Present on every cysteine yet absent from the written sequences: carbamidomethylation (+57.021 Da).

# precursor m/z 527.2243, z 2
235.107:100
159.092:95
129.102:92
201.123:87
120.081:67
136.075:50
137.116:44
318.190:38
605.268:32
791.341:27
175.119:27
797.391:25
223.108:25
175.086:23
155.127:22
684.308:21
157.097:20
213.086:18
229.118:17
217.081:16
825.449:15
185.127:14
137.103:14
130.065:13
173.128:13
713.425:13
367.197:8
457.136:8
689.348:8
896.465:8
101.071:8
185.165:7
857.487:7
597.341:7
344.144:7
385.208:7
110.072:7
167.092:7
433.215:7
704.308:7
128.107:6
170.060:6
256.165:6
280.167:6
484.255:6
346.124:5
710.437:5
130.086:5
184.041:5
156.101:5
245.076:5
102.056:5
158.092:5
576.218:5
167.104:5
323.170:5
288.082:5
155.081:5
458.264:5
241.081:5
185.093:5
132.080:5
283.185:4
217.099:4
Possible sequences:
1) DFWGDDYK[+8.0142] (likely)
Fragment annotation: 120.081 (immonium F), 136.075 (immonium Y), 137.116 (y1-H2O), 155.127 (y1), 159.092 (immonium W), 235.107 (a2), 288.082 (int(GDD)), 318.190 (y2), 433.215 (y3), 605.268 (y5), 791.341 (y6)

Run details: Sample source (organism): Homo sapiens. Sample conditions: strain: HEK293T; material: nuclear extract pull-down; extract: mononucleosome pull-down, in-gel digest; bait: H2AK119ub1 mononucleosome and unmodified H2A mononucleosome mixed. Digestion was done with trypsin. Peptides were fragmented with HCD and the spectra were recorded on Q Exactive.